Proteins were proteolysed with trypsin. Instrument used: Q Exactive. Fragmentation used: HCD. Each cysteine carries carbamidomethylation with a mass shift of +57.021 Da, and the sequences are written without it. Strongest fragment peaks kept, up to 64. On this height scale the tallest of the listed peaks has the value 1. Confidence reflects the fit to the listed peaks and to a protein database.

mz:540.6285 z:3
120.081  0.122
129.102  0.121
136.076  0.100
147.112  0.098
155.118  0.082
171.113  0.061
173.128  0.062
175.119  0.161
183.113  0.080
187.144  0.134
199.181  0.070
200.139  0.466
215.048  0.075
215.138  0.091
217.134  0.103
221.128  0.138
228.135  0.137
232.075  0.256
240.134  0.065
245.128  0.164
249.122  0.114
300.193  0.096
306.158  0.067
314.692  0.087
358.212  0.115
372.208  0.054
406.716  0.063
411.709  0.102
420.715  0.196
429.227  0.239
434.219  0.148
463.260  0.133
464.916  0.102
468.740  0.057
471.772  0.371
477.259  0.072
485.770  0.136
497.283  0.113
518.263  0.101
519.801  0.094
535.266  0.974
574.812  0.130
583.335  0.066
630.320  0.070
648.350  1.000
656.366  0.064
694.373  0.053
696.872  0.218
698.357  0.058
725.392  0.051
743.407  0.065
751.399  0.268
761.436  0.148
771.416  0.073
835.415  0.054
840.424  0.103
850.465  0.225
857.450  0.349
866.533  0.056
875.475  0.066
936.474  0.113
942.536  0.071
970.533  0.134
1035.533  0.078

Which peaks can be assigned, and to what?
y1 +R 175.119
y5 583.335
y6 +D 698.357
y7 +H 835.415
y8 +T 936.474
y8(2+) 468.740
y9 +V 1035.533
y9(2+) 518.263
y10(2+) +I 574.812
y11(2+) +F 648.350
y12(2+) +P 696.872
y12(3+) 464.916
b2 +NI 228.135
a2 200.139
internal IPF 358.212
imm F 120.081

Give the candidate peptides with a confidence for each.
NIPFIVTHDGHTLR (near certain, 99%)
Probable second peptide in the scan: KREELSNILTQMR (3+), giving y2 306.158, y3 434.219, y4 535.266, b6 743.407, y6 761.436, b7 857.450, y7 875.475, b8 970.533